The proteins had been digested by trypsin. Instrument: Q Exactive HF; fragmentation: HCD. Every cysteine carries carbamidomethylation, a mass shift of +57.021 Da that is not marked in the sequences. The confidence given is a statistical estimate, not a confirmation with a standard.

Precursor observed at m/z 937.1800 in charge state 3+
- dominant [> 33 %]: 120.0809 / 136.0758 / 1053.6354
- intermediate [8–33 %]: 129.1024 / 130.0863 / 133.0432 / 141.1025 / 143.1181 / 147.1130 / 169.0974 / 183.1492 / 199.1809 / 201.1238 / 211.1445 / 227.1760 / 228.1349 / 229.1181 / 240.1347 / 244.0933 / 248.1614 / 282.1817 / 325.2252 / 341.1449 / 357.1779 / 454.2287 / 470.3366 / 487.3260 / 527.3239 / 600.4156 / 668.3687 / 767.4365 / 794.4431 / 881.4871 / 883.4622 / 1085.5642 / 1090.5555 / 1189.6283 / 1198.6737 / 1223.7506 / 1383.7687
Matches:
- DIPN[+0.9840]GATILVGGFGLCGIPENLIGGLLK (55%)
- DIPNGATILVGGFGLCGIPENLIGGLLK via the M+1 peak (25%)
Deamidation and a 13C precursor both add about 1 Da.
Observed mass: 2808.518 Da
Peaks accounted for (first sequence):
- 120.0809: imm F
- 129.1024: y1-H2O
- 130.0863: y1-NH3
- 133.0432: imm C(cam)
- 147.1130: y1
- 183.1492: int. IP-CO
- 199.1809: int. IL-CO
- 201.1238: a2
- 211.1445: int. IP
- 227.1760: int. IL
- 228.1349: int. NL
- 229.1181: b2
- 244.0933: int. EN
- 341.1449: int. PEN
- 357.1779: int. ENL
- 454.2287: int. IPEN
- 487.3260: y5
- 527.3239: y10++
- 600.4156: y6
- 1053.6354: y10
- 1223.7506: y12
- 1383.7687: y13